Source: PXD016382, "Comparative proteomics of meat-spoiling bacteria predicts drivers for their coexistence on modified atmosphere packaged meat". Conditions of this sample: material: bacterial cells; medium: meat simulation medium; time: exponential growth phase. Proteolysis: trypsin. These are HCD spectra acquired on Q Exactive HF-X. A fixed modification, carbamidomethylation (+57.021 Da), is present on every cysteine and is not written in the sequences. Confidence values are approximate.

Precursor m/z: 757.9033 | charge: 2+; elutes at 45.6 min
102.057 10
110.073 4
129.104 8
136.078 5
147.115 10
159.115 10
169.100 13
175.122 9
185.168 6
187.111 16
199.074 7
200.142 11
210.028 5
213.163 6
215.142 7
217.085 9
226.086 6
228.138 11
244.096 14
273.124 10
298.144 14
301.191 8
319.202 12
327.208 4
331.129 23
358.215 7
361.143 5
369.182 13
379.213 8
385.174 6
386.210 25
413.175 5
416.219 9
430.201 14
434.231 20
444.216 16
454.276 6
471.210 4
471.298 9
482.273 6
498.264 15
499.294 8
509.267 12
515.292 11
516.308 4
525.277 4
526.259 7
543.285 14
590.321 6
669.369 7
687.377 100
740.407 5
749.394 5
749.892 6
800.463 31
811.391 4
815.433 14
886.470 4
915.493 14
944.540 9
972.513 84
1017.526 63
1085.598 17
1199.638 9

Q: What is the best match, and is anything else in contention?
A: VSENLGDLPGVDTAK
Reliability: 0.99
Other contenders: none

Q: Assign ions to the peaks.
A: 147.115 = y1, 319.202 = y3, 434.231 = y4, 590.321 = y6, 687.377 = y7, 800.463 = y8, 915.493 = y9, 972.513 = y10, 1085.598 = y11, 1199.638 = y12, 187.111 = b2, 430.201 = b4, 543.285 = b5, 129.104 = y1-H2O, 200.142 = y2-H2O, 301.191 = y3-H2O, 416.219 = y4-H2O, 515.292 = y5-H2O, 669.369 = y7-H2O, 169.100 = b2-H2O, 298.144 = b3-H2O, 413.175 = b4-NH3, 525.277 = b5-H2O, 526.259 = b5-NH3, 811.391 = b8-NH3, 159.115 = a2, 199.074 = int. SE-H2O, 217.085 = int. SE, 226.086 = int. EN-H2O, 228.138 = int. NL, 244.096 = int. EN, 331.129 = int. SEN, 369.182 = int. PGVD, 444.216 = int. SENL, 102.057 = E immonium